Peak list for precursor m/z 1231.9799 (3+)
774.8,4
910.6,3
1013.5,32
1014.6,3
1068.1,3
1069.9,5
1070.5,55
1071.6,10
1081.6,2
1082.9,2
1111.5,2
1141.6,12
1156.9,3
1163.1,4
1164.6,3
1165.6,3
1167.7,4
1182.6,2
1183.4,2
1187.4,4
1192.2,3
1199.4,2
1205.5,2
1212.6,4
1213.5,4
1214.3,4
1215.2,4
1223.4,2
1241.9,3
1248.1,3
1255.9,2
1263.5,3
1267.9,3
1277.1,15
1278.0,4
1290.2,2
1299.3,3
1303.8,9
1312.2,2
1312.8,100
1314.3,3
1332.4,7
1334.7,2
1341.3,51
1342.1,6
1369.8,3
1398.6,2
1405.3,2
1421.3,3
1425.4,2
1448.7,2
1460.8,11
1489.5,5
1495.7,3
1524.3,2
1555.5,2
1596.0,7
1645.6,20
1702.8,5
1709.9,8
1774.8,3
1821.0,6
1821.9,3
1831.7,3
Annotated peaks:
- 1013.5: y11
- 1070.5: y12
- 1141.6: y13
- 1212.6: y14
- 1163.1: y26(2+)
- 1111.5: b10
- 1369.8: b12
- 1702.8: b15
- 1192.2: b23(2+)
- 1241.9: b24(2+)
- 1277.1: b25(2+)
- 1312.8: b26(2+)
- 1341.3: b27(2+)
- 1425.4: b29(2+)
- 1596.0: b34(2+)
- 1645.6: b35(2+)
- 1709.9: b36(2+)
- 1303.8: b26-H2O(2+)
- 1014.6: y11 iso1
ID: EVNELATILKEEYGIEPAAAAVAVAAGPAAGAAAVEEK (very strong)
Mods: none
Formula: C163H265N41O56
Matched intensity: 68%
Neutral mass: 3692.918 Da
Residues the ladder does not order: E1-K10, Y13-I15, E16-A23, P28-A29, A30-A34, E37-K38

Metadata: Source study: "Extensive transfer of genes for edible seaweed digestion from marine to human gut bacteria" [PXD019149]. The sample originates from Bacteroides thetaiotaomicron. Sample details: strain: 3731. Enzyme used for proteolysis: trypsin. How were the spectra acquired? On LTQ Orbitrap Classic, using CID. Low-resolution MS/MS; allow 0.5 m/z on fragment masses.